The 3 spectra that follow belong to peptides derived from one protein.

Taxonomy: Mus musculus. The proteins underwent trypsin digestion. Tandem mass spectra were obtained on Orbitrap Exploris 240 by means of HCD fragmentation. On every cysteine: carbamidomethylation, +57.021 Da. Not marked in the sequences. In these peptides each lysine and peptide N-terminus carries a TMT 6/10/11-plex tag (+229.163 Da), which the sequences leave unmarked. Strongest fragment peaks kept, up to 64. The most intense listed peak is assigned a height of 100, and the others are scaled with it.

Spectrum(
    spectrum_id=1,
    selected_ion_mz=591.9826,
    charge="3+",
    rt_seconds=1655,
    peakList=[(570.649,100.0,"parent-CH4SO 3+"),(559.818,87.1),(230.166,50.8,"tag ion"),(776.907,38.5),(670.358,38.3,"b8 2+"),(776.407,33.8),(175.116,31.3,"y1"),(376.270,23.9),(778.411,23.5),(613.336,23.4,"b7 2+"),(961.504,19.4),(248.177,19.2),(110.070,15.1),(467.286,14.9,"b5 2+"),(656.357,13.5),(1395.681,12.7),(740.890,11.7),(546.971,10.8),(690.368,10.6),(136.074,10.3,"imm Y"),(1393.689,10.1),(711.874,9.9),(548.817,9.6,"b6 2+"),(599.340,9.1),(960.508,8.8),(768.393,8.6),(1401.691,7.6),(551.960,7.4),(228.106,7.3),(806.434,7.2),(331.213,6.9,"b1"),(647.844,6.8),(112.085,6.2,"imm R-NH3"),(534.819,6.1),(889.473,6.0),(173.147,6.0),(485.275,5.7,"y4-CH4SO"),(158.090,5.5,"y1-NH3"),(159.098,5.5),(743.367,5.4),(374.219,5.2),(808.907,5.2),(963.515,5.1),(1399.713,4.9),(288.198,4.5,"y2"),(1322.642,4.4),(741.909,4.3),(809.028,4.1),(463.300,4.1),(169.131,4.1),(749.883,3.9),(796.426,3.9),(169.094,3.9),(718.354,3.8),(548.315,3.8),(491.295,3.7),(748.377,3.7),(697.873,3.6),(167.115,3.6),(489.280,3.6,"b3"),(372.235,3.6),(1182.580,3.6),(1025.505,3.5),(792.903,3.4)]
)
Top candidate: TSASKYENM(ox)IR, 99%

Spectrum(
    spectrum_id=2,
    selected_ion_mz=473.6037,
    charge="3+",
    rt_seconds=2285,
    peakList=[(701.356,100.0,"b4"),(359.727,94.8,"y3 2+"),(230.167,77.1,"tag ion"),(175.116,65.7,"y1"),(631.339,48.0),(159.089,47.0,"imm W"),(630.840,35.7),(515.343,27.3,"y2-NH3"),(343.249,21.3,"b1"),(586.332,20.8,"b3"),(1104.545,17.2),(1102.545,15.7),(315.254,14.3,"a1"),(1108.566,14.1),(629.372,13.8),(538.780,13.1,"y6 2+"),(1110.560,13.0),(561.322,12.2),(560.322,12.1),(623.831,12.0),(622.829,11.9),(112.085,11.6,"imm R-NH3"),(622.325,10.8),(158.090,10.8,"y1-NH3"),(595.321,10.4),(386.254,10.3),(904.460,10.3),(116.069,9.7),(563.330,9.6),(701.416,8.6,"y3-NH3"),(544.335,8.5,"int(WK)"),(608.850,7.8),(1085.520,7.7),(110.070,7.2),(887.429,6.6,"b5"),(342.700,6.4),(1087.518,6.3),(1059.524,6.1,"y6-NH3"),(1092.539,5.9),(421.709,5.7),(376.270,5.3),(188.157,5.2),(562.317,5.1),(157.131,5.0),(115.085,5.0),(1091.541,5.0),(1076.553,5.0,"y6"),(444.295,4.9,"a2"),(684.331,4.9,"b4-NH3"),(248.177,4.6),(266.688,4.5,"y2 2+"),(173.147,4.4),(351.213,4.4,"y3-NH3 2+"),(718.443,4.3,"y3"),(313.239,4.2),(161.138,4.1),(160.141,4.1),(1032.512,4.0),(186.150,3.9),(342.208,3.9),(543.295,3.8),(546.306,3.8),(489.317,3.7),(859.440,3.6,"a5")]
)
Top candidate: IENDWKR, 99%

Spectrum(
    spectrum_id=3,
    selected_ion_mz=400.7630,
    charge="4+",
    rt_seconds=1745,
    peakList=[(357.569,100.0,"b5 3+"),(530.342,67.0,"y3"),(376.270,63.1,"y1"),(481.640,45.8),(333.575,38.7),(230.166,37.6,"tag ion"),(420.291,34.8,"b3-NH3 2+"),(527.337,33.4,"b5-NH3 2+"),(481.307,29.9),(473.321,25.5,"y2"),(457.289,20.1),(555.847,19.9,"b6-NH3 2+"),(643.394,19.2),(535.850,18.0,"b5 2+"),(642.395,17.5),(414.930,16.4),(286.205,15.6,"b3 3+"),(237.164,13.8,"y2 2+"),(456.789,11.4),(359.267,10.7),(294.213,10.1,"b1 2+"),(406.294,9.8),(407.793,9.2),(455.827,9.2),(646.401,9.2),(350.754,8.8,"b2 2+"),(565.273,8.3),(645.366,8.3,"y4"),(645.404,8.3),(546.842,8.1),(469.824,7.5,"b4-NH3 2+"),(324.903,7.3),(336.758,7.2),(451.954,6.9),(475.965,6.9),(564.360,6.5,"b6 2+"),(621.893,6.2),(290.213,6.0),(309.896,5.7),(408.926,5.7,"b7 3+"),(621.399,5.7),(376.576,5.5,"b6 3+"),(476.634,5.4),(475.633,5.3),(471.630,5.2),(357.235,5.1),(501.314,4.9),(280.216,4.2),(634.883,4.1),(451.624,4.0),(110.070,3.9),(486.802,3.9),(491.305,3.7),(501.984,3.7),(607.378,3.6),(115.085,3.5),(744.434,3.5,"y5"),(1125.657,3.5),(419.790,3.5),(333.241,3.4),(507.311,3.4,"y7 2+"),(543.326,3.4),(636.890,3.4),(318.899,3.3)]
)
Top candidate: KIRVDGPK, 99%

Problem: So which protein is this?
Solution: Plexin-A4 (Plxna4, Q80UG2).